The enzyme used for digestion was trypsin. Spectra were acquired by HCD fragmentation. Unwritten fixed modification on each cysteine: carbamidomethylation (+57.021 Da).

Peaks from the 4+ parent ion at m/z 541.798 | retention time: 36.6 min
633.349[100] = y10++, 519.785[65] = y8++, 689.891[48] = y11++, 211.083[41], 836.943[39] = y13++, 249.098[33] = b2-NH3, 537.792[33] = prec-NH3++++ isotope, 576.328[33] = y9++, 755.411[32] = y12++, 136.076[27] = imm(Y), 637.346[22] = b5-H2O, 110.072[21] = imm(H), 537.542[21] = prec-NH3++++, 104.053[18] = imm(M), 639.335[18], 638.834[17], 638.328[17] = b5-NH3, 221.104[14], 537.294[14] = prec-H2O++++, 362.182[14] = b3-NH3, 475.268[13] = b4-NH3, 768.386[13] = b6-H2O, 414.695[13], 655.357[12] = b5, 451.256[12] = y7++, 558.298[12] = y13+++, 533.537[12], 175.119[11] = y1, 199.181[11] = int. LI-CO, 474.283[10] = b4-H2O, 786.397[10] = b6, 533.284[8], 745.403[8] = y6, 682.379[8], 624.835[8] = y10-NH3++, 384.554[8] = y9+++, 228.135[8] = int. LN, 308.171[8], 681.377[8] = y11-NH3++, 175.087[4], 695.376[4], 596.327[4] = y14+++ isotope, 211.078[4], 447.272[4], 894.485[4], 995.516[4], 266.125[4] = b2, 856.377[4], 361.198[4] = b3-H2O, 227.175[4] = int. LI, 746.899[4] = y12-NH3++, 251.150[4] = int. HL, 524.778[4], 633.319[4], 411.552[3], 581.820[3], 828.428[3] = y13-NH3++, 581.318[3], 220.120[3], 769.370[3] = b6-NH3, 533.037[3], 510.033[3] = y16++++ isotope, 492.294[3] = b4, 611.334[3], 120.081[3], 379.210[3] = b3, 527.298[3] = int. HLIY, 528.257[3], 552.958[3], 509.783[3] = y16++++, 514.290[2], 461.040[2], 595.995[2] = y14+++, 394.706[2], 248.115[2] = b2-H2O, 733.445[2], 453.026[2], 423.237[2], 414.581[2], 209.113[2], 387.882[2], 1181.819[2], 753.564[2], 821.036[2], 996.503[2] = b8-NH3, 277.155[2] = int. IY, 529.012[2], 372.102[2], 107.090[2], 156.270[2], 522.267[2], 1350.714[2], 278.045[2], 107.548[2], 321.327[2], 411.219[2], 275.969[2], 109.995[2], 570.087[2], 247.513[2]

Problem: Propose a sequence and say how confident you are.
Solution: QHLIYMLNLHRPTCIVR (confident, 99%)